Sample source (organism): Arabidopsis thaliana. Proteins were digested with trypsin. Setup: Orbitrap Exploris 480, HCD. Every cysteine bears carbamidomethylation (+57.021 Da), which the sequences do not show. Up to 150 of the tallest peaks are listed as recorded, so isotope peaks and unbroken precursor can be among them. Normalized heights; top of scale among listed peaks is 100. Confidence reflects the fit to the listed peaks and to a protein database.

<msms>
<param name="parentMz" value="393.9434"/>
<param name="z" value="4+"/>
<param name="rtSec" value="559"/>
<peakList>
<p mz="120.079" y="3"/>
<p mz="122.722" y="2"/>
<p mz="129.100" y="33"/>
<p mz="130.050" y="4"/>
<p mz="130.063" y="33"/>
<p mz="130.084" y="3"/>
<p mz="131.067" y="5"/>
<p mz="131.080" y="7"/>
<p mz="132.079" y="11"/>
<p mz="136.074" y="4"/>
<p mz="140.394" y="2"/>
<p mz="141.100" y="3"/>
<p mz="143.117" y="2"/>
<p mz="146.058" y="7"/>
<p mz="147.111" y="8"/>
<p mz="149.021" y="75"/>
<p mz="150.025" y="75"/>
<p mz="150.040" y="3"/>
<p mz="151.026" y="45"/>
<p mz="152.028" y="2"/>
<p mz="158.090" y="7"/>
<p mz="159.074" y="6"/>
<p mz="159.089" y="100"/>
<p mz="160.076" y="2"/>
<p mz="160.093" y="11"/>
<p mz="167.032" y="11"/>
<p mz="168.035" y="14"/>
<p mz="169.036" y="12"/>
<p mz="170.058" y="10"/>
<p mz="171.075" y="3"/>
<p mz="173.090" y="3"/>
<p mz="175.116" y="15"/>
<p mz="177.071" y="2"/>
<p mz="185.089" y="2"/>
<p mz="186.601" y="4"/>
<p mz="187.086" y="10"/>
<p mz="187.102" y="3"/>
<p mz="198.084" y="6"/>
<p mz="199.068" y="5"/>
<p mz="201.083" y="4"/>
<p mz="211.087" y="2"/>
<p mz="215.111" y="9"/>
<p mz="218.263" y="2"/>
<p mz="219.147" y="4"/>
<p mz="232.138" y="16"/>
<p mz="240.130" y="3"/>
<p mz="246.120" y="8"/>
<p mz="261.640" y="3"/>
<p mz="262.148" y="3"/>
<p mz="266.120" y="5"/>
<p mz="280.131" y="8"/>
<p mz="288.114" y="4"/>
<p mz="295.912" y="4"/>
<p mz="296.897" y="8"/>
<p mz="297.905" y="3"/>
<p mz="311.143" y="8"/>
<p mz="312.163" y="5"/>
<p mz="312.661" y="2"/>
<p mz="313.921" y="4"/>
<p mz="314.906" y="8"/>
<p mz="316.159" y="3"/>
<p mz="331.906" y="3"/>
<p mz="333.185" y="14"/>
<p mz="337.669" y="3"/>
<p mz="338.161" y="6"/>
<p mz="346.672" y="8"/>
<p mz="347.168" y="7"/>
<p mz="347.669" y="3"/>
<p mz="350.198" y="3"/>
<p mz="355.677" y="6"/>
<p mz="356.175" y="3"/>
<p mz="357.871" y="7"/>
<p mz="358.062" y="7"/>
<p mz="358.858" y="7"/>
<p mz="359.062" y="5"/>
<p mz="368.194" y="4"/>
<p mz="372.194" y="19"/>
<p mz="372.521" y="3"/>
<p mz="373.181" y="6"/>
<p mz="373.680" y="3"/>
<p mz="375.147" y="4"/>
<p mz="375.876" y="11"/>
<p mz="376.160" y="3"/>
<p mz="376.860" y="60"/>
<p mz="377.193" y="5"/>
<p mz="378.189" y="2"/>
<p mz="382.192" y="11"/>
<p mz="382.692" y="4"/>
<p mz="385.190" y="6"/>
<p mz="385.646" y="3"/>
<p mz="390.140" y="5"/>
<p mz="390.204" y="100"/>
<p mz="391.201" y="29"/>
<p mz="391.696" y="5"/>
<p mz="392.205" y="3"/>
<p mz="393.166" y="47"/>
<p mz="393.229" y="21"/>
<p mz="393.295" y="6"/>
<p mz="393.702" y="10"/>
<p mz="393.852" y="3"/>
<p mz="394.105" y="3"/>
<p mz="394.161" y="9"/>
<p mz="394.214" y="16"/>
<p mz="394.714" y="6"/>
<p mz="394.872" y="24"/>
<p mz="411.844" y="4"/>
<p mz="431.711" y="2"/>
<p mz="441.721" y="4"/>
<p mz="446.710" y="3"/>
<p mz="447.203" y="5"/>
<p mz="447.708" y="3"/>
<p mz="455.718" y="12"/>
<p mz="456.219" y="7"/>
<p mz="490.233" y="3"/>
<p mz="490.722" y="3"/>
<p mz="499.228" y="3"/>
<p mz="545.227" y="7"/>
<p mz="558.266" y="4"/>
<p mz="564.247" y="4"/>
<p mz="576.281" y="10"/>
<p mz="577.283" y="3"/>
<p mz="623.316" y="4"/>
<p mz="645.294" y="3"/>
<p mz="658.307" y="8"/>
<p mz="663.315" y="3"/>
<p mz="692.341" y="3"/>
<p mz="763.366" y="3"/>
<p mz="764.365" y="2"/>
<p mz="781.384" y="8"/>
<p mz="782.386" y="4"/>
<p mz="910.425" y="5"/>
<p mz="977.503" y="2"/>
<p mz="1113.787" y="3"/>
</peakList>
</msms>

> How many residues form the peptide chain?
Residues: 15.

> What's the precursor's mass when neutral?
First m/z − 1.00728, then × 4: 1571.744 Da.

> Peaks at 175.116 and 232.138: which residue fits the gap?
Gap of 57.022 observed, consistent with residue mass 57.021 for glycine (G).

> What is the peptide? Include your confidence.
KAGHQTSAESWGTGR
Estimated confidence: 99%
Competing matches: n/a

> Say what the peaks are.
120.079 = b3-H2O++; 131.080 = internal SA-CO; 132.079 = b4+++; 158.090 = y1-NH3; 159.074 = internal SA; 159.089 = imm. W; 160.093 = imm. W isotope; 173.090 = internal AE-CO; 175.116 = y1; 186.601 = y4-H2O++; 201.083 = internal AE; 215.111 = y2-NH3; 232.138 = y2; 240.130 = b3-NH3; 261.640 = b5++; 266.120 = internal HQ; 280.131 = y5-NH3++; 288.114 = internal SAE; 312.163 = b6++; 312.661 = b6++ isotope; 316.159 = y3-NH3; 333.185 = y3; 346.672 = b7-H2O++; 347.168 = b7-NH3++; 347.669 = b7-NH3++ isotope; 355.677 = b7++; 356.175 = b7++ isotope; 372.194 = y4-H2O; 373.181 = y4-NH3; 375.147 = internal SAES; 382.192 = b8-H2O++; 382.692 = b8-H2O++ isotope; 390.204 = y4; 391.201 = b8++; 446.710 = b9-H2O++; 447.203 = b9-NH3++; 447.708 = b9-NH3++ isotope; 455.718 = b9++; 456.219 = b9++ isotope; 490.233 = b10-H2O++; 490.722 = b10-NH3++; 499.228 = b10++; 558.266 = y5-H2O; 576.281 = y5; 577.283 = y5 isotope; 623.316 = b6; 645.294 = y6-H2O; 663.315 = y6; 692.341 = b7-H2O; 763.366 = b8-H2O; 764.365 = b8-H2O isotope; 781.384 = b8; 782.386 = b8 isotope; 910.425 = b9